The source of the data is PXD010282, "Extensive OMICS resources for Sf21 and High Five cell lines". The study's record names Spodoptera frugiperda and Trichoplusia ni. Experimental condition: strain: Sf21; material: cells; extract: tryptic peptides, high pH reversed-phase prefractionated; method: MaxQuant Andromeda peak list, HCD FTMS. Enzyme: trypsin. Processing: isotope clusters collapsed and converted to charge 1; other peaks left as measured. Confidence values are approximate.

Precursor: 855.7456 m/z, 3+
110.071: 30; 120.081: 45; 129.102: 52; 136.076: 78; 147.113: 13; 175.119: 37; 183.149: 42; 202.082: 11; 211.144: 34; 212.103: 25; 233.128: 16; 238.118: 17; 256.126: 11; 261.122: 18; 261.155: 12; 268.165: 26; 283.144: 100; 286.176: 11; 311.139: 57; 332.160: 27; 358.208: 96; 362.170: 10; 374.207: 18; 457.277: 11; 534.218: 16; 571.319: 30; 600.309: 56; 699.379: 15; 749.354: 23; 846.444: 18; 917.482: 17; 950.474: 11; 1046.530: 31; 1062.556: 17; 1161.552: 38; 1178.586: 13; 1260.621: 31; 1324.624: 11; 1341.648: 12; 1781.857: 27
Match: YFVDMKPTWHVDEAFVPNVDR
Confidence: confident, 99%
Calculated mass: 2564.2158 Da
Mass error: -0.3 ppm
Share of listed intensity explained: 53%
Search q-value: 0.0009
Precursor neutral mass: 2564.215 Da
Order not shown by the fragments: Y1-F2, V3-K6, P7-H10, P17-D20
Ion assignments: 175.119 -> y1 +R | 600.309 -> y5 | 699.379 -> y6 +V | 846.444 -> y7 +F | 917.482 -> y8 +A | 1046.530 -> y9 +E | 1161.552 -> y10 +D | 1260.621 -> y11 +V | 1781.857 -> y15 | 311.139 -> b2 +YF | 283.144 -> a2 | 212.103 -> PN internal | 362.170 -> FVD internal | 110.071 -> immonium H | 120.081 -> immonium F | 136.076 -> immonium Y